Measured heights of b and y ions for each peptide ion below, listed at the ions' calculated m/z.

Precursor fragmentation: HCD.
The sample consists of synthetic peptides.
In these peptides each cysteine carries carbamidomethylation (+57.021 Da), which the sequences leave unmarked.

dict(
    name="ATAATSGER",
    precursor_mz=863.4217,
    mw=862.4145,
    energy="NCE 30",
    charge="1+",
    data={
    175.119: (1000, "y1"),
    244.129: (140, "b3"),
    315.166: (220, "b4"),
    361.183: (110, "y3"),
    416.214: (110, "b5"),
    448.215: (120, "y4"),
    620.300: (160, "y6"),
    689.310: (120, "b8")
}
)

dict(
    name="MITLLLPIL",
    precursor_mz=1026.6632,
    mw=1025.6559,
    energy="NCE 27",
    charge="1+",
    data={
    245.132: (70, "b2"),
    245.186: (40, "y2"),
    342.239: (400, "y3"),
    346.180: (160, "b3"),
    455.323: (240, "y4"),
    459.264: (690, "b4"),
    572.348: (1000, "b5"),
    685.432: (230, "b6"),
    782.484: (70, "b7")
}
)

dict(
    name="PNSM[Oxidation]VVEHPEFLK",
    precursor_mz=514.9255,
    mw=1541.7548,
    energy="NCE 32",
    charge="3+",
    data={
    147.113: (540, "y1"),
    212.103: (430, "b2"),
    260.197: (170, "y2"),
    299.135: (110, "b3"),
    317.184: (180, "y5²⁺"),
    385.713: (130, "y6²⁺"),
    407.265: (200, "y3"),
    446.170: (170, "b4"),
    455.708: (140, "b8²⁺"),
    499.769: (110, "y8²⁺"),
    536.308: (80, "y4"),
    545.239: (150, "b5"),
    549.303: (100, "y9²⁺"),
    568.756: (310, "b10²⁺"),
    622.821: (30, "y10²⁺"),
    633.361: (1000, "y5"),
    642.290: (200, "b11²⁺"),
    666.337: (240, "y11²⁺"),
    723.358: (160, "y12²⁺"),
    770.420: (210, "y6"),
    773.350: (150, "b7"),
    899.462: (270, "y7"),
    910.409: (100, "b8"),
    998.531: (220, "y8"),
    1097.599: (130, "y9")
}
)

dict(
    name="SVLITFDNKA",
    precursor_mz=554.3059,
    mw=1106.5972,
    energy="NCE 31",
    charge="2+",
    data={
    187.108: (1000, "b2"),
    218.150: (70, "y2"),
    300.192: (850, "b3"),
    332.193: (210, "y3"),
    348.172: (20, "y6²⁺"),
    404.714: (10, "y7²⁺"),
    413.276: (60, "b4"),
    447.220: (150, "y4"),
    461.256: (20, "y8²⁺"),
    514.324: (30, "b5"),
    594.288: (240, "y5"),
    695.336: (950, "y6"),
    808.420: (460, "y7"),
    921.504: (460, "y8")
}
)

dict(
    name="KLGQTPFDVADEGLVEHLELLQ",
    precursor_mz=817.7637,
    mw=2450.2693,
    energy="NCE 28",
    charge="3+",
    data={
    147.076: (1000, "y1"),
    260.160: (370, "y2"),
    373.245: (40, "y3"),
    427.266: (20, "b4"),
    444.235: (50, "b8²⁺"),
    493.769: (70, "b9²⁺"),
    528.314: (90, "b5"),
    586.801: (20, "b11²⁺"),
    651.322: (40, "b12²⁺"),
    679.833: (40, "b13²⁺"),
    736.375: (20, "b14²⁺"),
    772.435: (30, "b7"),
    881.473: (40, "y7"),
    887.462: (150, "b8"),
    918.960: (110, "b17²⁺"),
    962.489: (20, "y17²⁺"),
    975.502: (80, "b18²⁺"),
    980.541: (90, "y8"),
    986.531: (100, "b9"),
    1040.023: (530, "b19²⁺"),
    1057.568: (130, "b10"),
    1096.565: (810, "b20²⁺"),
    1150.647: (120, "y10"),
    1153.107: (500, "b21²⁺"),
    1172.595: (50, "b11"),
    1394.716: (20, "y12"),
    1465.753: (30, "y13")
}
)